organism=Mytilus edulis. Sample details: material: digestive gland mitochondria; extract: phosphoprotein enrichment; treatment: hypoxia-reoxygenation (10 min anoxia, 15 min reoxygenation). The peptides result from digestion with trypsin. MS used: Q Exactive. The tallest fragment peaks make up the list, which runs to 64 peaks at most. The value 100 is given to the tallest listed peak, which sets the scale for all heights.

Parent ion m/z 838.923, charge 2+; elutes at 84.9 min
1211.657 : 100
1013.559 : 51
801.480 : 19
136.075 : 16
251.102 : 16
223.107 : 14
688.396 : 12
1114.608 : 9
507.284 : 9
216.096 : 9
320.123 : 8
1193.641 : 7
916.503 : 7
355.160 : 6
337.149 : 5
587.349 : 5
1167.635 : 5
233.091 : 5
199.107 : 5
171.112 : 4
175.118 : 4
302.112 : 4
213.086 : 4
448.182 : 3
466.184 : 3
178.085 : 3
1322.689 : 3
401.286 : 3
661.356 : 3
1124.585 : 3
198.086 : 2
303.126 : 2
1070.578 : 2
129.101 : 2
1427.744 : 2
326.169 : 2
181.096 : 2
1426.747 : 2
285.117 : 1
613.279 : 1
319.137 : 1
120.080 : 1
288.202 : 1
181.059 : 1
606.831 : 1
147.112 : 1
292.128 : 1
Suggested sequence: YSSQPTPDITGEIIR (prob. 0.99)
Mods: none
Matched intensity: 89%
Bond coverage: 11 of 14
Species: Mytilus edulis
Order taken from the database: Y1-S2, S3-Q4, G11-E12
Peak labels: y1 (175.12) | y2 (288.20) | y3 (401.29) | y5 (587.35) | y6 (688.40) | y7 (801.48) | y8 (916.50) | y9 (1013.56) | y9^2 (507.28) | y10 (1114.61) | y11 (1211.66) | y13 (1426.75) | b2 (251.10) | y11-H2O (1193.64) | y12-NH3 (1322.69) | y12-H2O^2 (661.36) | b2-H2O (233.09) | b3-H2O (320.12) | b4-H2O (448.18) | a2 (223.11) | internal PT-CO (171.11) | internal PT-H2O (181.10) | internal SQ-H2O (198.09) | internal PT (199.11) | internal PD (213.09) | internal SQ (216.10) | internal SSQ-H2O (285.12) | internal SSQ (303.13) | internal PDI (326.17) | internal PDITGE (613.28) | Y immonium (136.08) | y13+i (1427.74)